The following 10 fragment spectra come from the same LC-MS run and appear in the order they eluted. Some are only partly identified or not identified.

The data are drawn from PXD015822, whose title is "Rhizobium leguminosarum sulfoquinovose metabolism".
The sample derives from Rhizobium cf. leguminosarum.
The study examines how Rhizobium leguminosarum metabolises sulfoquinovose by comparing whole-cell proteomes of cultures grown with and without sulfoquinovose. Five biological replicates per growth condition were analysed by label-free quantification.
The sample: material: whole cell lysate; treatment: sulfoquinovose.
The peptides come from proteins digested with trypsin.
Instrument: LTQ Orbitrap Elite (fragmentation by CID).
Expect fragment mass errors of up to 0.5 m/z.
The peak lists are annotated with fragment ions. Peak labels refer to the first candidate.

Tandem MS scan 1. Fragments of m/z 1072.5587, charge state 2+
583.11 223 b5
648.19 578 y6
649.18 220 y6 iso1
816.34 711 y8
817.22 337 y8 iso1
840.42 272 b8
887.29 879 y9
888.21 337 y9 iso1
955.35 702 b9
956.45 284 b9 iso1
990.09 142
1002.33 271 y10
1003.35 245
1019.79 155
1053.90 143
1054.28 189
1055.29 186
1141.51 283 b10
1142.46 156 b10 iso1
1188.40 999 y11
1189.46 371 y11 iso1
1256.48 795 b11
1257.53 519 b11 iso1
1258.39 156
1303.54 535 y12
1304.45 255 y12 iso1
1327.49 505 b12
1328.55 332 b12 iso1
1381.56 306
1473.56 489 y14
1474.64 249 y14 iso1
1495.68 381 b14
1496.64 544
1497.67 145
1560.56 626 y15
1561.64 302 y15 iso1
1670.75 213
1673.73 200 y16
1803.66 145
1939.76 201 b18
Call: KIVELSGLDWDAPAPFAEGK isolated at M+1, 99%

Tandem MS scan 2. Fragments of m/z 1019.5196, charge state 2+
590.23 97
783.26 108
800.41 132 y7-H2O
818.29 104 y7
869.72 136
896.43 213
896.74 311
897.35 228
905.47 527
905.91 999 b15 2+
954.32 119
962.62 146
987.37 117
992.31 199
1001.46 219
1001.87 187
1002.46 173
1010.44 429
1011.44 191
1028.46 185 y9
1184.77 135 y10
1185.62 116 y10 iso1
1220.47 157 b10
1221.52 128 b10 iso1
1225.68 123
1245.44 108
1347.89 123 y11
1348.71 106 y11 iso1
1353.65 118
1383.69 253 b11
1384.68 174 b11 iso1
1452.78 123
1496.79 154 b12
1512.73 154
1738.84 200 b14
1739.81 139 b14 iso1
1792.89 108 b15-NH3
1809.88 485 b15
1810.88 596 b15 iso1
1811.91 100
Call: ETMTEVYRPLYLNQAPL, 99%
Mass error: +0.3 ppm

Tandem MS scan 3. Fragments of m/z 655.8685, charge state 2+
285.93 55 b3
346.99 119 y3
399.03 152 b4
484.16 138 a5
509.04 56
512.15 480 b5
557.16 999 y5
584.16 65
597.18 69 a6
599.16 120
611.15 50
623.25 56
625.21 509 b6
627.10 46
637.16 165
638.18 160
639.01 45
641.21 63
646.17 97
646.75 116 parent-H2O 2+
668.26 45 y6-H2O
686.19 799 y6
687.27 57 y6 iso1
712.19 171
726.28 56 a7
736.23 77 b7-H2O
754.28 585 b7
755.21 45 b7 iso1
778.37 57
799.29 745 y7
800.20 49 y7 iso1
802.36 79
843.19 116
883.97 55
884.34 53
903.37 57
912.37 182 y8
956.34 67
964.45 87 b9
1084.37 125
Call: GIDLLLEPIN[Deamidated]GR, 90%
Mass error: -1.3 ppm

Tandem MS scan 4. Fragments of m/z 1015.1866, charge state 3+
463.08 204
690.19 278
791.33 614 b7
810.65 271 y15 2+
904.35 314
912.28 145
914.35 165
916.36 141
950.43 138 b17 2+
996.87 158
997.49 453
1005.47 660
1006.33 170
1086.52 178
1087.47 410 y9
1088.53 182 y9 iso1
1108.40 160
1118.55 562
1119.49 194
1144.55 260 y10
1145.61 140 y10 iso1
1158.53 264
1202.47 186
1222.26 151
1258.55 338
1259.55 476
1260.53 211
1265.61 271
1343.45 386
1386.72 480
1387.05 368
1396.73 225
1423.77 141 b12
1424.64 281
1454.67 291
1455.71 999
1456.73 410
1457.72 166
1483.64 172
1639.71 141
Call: VITDYAQEFDKIPAGYSGPLYLEISPR isolated at M+1, 35%; or VITDYAQ[Deamidated]EFDKIPAGYSGPLYLEISPR, 5%
A deamidated peptide is hard to tell from a heavier isotope of the unmodified one.

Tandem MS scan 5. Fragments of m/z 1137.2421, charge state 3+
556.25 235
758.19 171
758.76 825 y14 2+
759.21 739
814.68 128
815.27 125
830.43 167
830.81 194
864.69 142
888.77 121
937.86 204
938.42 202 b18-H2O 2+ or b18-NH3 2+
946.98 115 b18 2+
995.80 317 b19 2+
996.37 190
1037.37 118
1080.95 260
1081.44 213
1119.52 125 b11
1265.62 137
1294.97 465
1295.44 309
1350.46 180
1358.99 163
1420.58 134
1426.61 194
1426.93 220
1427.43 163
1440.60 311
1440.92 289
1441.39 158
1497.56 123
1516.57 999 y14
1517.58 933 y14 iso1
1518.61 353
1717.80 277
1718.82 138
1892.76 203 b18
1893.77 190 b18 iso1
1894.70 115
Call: NSDPSLPASHLVEIVFSVPPNFEGGSIESVQR isolated at M+1, 50%; or NSDPSLPASHLVEIVFSVPPN[Deamidated]FEGGSIESVQR, 5%
A deamidated peptide is hard to tell from a heavier isotope of the unmodified one.

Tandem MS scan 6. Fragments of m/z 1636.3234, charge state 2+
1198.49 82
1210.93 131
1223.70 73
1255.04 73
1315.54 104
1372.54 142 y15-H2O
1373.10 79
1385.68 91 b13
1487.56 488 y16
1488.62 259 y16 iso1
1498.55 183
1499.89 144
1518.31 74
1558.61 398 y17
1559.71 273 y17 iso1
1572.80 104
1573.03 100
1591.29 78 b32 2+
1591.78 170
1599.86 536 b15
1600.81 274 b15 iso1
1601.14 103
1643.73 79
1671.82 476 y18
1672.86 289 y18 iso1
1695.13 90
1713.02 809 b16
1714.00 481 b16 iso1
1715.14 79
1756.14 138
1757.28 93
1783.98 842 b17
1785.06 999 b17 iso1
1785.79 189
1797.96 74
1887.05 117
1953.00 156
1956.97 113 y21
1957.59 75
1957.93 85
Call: GVTPVIDRDFTIATIIAPAAGIDESAAEGEAEA isolated at M+1, 60%

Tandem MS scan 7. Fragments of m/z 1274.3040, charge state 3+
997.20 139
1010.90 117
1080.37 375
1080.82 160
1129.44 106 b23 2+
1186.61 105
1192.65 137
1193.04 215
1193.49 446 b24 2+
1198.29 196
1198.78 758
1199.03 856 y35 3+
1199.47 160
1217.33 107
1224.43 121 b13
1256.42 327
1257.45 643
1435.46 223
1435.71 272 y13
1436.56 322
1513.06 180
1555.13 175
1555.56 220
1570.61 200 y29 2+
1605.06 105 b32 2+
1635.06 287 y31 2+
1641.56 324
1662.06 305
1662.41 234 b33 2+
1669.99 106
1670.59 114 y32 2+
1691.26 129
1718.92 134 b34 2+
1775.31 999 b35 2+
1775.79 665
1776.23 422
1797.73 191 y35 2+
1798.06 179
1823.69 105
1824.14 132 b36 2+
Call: LIPASAGAVQ[Deamidated]AEDAAHAGAVYEYEPDPASILEDLIPR, 55%

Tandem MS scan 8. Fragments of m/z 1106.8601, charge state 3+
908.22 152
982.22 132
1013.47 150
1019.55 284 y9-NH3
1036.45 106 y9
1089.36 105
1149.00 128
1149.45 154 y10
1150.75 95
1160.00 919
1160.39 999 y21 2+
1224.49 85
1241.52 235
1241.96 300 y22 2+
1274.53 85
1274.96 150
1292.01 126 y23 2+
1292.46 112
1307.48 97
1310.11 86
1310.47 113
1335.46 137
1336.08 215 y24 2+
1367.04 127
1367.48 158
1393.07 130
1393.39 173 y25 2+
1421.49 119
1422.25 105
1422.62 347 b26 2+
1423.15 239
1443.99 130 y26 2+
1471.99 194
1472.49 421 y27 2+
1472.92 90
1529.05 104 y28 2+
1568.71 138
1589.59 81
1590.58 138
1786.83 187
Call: YVIGTDSTYPPFEFVDASGTIQGFDIDITK and a sodium ion in place of a proton (+21.982 Da), position not fixed by the fragments, 40%

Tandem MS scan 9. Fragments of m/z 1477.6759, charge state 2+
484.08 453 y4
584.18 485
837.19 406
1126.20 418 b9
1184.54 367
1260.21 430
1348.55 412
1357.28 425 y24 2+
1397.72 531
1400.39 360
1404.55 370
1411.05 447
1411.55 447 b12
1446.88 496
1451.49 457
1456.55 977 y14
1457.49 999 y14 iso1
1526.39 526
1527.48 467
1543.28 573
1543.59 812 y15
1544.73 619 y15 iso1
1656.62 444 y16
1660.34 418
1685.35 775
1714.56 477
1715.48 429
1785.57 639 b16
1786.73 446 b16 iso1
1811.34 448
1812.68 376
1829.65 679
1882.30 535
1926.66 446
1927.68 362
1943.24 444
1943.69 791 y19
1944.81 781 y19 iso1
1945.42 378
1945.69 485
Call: AGLFYSWWDDGLSGETDDIGSVVTLHN, 80%

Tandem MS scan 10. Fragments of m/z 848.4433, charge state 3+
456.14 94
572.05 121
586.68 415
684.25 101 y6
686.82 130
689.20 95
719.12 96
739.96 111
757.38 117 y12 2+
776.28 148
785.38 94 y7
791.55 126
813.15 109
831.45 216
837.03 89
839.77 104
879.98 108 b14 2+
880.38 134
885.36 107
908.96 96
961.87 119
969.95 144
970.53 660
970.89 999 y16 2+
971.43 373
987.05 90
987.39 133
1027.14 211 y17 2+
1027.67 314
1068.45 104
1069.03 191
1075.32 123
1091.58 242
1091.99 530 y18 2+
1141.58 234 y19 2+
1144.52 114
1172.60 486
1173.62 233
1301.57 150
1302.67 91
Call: DFVELPSQ[Deamidated]LYEHWLTVPDILK, 70%